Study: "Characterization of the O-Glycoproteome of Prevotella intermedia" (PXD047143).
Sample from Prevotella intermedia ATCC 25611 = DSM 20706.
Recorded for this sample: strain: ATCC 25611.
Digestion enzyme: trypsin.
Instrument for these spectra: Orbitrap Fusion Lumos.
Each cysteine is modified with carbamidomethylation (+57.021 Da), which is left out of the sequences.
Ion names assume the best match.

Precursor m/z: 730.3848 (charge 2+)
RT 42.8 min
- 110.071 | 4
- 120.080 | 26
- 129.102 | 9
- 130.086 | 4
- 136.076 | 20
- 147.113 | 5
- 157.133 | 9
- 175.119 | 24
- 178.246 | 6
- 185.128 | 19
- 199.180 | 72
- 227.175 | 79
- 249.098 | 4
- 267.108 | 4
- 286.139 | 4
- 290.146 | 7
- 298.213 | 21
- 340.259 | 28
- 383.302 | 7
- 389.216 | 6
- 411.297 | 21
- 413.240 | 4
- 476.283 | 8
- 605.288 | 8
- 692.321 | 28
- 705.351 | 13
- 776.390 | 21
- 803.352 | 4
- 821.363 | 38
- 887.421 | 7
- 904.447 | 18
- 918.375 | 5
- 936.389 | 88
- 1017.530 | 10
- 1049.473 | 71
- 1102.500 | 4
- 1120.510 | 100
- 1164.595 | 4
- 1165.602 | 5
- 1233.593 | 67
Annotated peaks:
157.133	int. IA-CO
175.119	y1
185.128	int. IA
199.180	a2
227.175	b2
290.146	y2
298.213	int. IIA
340.259	b3
383.302	a4
389.216	y3
411.297	b4
413.240	int. IALD
605.288	y5
692.321	y6
803.352	y7-H2O
821.363	y7
918.375	y8-H2O
936.389	y8
1049.473	y9
1102.500	y10-H2O
1120.510	y10
1233.593	y11
Candidate: LIIALDESSEVDR (confident, 99%)
Modifications: none; Mass error: -1.1 ppm; Share of listed intensity explained: 80%; Bond coverage: 10 of 12; Residues whose order the peaks leave open: S9-E10